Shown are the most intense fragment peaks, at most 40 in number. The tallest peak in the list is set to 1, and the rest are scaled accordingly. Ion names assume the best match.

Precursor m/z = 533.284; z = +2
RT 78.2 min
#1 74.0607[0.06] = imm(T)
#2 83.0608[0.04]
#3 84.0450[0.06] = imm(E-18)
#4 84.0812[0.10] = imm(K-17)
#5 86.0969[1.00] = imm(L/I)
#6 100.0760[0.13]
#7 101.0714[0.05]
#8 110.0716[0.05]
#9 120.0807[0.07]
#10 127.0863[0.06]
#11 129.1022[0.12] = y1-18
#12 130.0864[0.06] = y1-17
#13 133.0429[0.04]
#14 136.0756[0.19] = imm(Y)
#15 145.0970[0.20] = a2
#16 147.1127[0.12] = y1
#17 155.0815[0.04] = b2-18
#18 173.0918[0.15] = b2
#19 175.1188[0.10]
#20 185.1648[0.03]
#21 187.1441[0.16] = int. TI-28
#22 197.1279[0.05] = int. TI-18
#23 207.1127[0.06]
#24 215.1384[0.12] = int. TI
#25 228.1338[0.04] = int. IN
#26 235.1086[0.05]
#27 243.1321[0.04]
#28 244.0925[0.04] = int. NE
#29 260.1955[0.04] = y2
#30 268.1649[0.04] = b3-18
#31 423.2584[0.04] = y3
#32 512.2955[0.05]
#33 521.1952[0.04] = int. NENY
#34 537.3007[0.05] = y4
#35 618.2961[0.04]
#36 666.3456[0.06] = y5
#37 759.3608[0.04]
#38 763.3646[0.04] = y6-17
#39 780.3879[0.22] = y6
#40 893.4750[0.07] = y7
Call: ATINENYLK, high
Modified residues: none | Calculated mass: 1064.5502 Da | Matched intensity: 78% | Cleavages seen: 7 of 8 | Precursor neutral mass: 1064.553 Da | Order not shown by the fragments: A1-T2

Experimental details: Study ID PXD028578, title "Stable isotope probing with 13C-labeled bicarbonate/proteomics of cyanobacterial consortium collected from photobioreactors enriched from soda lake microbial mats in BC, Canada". Stable isotope probing with 13C-bicarbonate combined with metaproteomics was used to follow carbon transfer from the cyanobacterium Candidatus Phormidium alkaliphilum to heterotrophic members of an alkaliphilic soda-lake consortium. Cultures from a stirred photobioreactor received 2% 13C bicarbonate under a 16:8 h light:dark cycle. Samples were taken initially and at the end of each day and night over two days. Sample conditions: organism: cyanobacterial consortium (Candidatus Phormidium alkaliphilum with heterotrophic bacteria); material: cell pellet; treatment: 13C-bicarbonate (2% 13C); setting: stirred photobioreactor, 16:8 h light:dark. Digest: trypsin. Spectra from Q Exactive, fragmentation method HCD.